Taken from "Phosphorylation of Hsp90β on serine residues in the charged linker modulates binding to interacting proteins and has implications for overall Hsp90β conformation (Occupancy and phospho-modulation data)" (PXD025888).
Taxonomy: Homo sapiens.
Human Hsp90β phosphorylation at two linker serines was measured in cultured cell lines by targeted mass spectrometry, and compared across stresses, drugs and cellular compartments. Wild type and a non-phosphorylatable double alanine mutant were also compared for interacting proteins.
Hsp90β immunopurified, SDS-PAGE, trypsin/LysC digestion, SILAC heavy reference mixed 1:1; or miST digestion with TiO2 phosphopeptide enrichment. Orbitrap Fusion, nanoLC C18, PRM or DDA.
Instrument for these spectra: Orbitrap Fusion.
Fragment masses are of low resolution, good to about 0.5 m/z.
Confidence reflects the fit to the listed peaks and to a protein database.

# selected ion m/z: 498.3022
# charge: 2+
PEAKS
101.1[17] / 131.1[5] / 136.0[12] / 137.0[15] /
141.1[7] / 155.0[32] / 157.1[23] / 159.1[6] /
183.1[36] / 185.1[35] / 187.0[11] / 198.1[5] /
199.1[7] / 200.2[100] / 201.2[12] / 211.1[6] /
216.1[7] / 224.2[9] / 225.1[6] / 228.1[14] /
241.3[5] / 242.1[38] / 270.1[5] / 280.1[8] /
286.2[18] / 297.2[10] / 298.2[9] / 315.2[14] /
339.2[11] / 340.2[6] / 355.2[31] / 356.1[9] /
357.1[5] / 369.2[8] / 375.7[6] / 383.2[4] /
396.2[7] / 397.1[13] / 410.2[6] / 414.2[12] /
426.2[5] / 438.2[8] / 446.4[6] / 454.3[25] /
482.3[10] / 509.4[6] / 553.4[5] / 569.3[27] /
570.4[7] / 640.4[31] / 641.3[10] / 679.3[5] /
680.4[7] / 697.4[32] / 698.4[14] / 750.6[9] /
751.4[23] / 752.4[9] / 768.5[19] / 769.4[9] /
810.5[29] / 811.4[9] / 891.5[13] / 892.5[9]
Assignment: NLQSVVLSK[+8.0142], 99%
PTMs: a heavy SILAC label on K9; Formula: C37[13C]6H78N10[15N]2O14; From protein: DNA mismatch repair protein Msh2 (MSH2, P43246); Protein positions: 74-82; Organism: Homo sapiens; Stretches of unproven order: N1-L2
Peaks accounted for:
a2: 200.2
y2: 242.1
y1: 155.0
y3: 355.2
y6: 640.4
y4: 454.3
y7-NH3: 751.4
y7: 768.5
y1-H2O: 137.0
b2: 228.1
b3-NH3: 339.2
b3: 356.1
y7-NH3 isotope: 752.4
y2-H2O: 224.2
y7 isotope: 769.4
b2-NH3: 211.1
y5: 553.4
b4-NH3: 426.2